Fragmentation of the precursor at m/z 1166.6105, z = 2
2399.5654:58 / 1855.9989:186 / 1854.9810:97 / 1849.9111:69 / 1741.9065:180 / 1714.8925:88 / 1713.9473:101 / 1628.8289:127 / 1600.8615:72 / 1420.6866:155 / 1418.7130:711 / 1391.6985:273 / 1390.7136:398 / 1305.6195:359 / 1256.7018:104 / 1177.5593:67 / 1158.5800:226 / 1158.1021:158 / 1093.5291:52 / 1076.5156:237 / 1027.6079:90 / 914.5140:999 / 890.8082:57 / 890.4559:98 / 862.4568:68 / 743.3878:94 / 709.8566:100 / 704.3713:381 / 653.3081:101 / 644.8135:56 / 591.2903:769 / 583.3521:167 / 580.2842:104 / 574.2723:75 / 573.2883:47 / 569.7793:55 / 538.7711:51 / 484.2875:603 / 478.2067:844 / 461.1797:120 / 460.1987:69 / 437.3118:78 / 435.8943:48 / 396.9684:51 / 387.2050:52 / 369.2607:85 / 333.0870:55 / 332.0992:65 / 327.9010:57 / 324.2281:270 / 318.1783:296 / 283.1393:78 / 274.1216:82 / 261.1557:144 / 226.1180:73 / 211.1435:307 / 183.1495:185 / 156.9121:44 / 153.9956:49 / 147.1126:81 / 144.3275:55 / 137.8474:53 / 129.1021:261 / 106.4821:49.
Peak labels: 147.1126 y1, 261.1557 y2, 318.1783 y3, 478.2067 y4, 591.2903 y5, 704.3713 y6, 914.5140 y8, 1027.6079 y9, 1256.7018 y11, 369.2607 b3, 484.2875 b4, 583.3521 b5, 743.3878 b6, 890.4559 b7, 1076.5156 b9, 1177.5593 b10, 1305.6195 b11, 653.3081 b11(2+), 1418.7130 b12, 709.8566 b12(2+), 1628.8289 b14, 1741.9065 b15, 1854.9810 b16, 129.1021 y1-H2O, 460.1987 y4-H2O, 461.1797 y4-NH3, 574.2723 y5-NH3, 580.2842 b10-H2O(2+), 644.8135 b11-NH3(2+), 862.4568 b15-H2O(2+), 1390.7136 a12, 1158.1021 precursor-NH3(2+), 183.1495 internal-IP-CO, 211.1435 internal-IP, 274.1216 internal-LC(+57.02), 324.2281 internal-IPI, 332.0992 internal-C(+57.02)GN, 387.2050 internal-ILC(+57.02), 437.3118 internal-IPII, 1855.9989 b16 isotope
Rank 1: RIVDVC(+57.02)FGETQIPIILC(+57.02)GNK
Probability: 99%
Next best: none
Modified residues: carbamidomethylation on C6 and carbamidomethylation on C17; Chemical formula: C102H170N28O30S2; Calculated monoisotopic mass: 2331.2079 Da; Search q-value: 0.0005; From protein: GTP-binding nuclear protein (H312_02708, A0A059EYU8); Organism: Anncaliia algerae; Observed mass: 2331.206 Da; Order not fixed by the main ion series: R1-V3, G8-E9, P13-I14

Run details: Taxonomy: Anncaliia algerae. Digestion was done with trypsin. Mass spectrometer Q Exactive HF, fragmentation HCD.